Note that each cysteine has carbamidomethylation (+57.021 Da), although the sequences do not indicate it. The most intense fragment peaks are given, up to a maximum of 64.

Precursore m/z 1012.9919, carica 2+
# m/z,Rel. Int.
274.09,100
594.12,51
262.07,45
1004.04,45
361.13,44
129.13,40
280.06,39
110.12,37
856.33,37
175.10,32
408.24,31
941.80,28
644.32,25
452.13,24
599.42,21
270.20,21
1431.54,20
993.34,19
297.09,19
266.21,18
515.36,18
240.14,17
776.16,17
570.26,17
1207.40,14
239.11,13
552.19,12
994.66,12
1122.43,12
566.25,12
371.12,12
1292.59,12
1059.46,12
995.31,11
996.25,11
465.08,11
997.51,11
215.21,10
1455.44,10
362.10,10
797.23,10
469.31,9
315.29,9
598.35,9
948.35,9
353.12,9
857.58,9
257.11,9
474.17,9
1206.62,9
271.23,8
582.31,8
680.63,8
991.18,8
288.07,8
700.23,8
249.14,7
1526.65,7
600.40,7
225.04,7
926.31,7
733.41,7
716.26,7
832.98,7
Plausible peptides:
- AAHQGEPQFGSQSTPLDVR 99%
Bonds covered: 11 of 18 | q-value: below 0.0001 | Precursor neutral mass: 2023.969 Da
Marked peaks:
110.12,H immonium
175.10,y1
257.11,y2-NH3
262.07,b3-H2O
274.09,y2
280.06,b3
371.12,y3-H2O
408.24,b4
465.08,b5
566.25,a6
582.31,y5-NH3
594.12,b6
599.42,y5
600.40,y5 isotope
700.23,y6
716.26,y13++
941.80,y17++
948.35,b9-H2O
1004.04,precursor-H2O++
1059.46,y10
1206.62,y11
1431.54,y13

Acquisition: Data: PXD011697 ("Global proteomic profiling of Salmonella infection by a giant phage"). The analysed material came from Salmonella phage SPN3US. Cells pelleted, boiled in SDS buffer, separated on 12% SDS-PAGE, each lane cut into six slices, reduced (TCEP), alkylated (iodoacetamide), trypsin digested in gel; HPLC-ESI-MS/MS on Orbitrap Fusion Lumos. Sample conditions: material: cells; medium: M9CA medium with glucose. Cleaved with trypsin. For these measurements the instrument was Orbitrap Fusion Lumos. The fragment scans are low resolution (about ±0.5 m/z).